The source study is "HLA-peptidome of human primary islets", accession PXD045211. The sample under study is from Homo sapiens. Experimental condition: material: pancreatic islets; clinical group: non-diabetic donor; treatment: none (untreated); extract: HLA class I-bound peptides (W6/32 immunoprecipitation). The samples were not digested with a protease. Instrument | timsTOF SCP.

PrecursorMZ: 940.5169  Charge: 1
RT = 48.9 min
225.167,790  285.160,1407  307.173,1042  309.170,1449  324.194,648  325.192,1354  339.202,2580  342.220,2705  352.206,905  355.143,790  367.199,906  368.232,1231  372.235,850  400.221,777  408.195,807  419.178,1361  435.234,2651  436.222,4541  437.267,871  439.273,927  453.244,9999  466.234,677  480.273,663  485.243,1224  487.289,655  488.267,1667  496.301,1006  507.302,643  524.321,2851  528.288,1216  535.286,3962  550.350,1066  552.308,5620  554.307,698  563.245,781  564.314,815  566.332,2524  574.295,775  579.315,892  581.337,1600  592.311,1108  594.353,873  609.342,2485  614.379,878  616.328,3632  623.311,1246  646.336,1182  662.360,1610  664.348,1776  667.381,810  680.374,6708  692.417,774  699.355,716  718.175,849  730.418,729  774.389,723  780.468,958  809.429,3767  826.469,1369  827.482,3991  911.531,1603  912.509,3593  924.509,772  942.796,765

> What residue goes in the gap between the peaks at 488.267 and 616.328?
The gap equals 128.061 and corresponds to glutamine (Q), which has a residue mass of 128.059.

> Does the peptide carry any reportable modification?
No, there is none to report.

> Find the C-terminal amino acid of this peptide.
Leucine or isoleucine [L/I].

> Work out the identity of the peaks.
mz,ion
488.267,y5
616.328,y6
826.469,y8
325.192,b3
453.244,b4
552.308,b5
609.342,b6
680.374,b7
809.429,b8
435.234,b4-H2O
436.222,b4-NH3
535.286,b5-NH3
592.311,b6-NH3
662.360,b7-H2O
524.321,a5
581.337,a6
285.160,int QVG
339.202,int PLQ
566.332,int PLQVGA

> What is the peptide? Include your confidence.
NPLQVGAEL, 99%

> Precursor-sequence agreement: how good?
Calculated m/z 940.5098 implies an error of +7.5 ppm.

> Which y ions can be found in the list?
y5, y6 and y8.

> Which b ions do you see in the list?
b3, b4, b5, b6, b7 and b8.

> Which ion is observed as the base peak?
For m/z 453.244, the assignment is b4: the first 4 residues (NPLQ), charge 1+.